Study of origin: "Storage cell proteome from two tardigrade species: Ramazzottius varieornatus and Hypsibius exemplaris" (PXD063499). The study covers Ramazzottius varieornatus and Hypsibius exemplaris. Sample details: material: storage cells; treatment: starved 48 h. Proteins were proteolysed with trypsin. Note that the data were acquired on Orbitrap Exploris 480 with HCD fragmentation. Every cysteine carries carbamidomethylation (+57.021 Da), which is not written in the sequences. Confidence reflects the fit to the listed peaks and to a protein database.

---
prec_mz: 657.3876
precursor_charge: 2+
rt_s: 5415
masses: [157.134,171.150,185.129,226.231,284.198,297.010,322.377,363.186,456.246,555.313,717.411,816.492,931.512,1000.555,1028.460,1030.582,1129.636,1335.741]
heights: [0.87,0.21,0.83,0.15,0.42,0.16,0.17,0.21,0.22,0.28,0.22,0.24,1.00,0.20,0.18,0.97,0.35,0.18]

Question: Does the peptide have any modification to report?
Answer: The answer is no.

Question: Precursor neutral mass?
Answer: Computed: 1312.761 Da. Method: (m/z − 1.00728) × 2.

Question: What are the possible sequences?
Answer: ALVVDVQLIESK (very strong, 99%)

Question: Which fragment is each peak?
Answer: 157.134 (a2) | 185.129 (b2) | 284.198 (b3) | 363.186 (y3) | 456.246 (int. DVQL) | 717.411 (y6) | 816.492 (y7) | 931.512 (y8) | 1030.582 (y9) | 1129.636 (y10)

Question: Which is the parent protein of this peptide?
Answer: PCI domain-containing protein (RvY_16033-1, A0A1D1W4U8, Ramazzottius varieornatus), residues 161 to 172.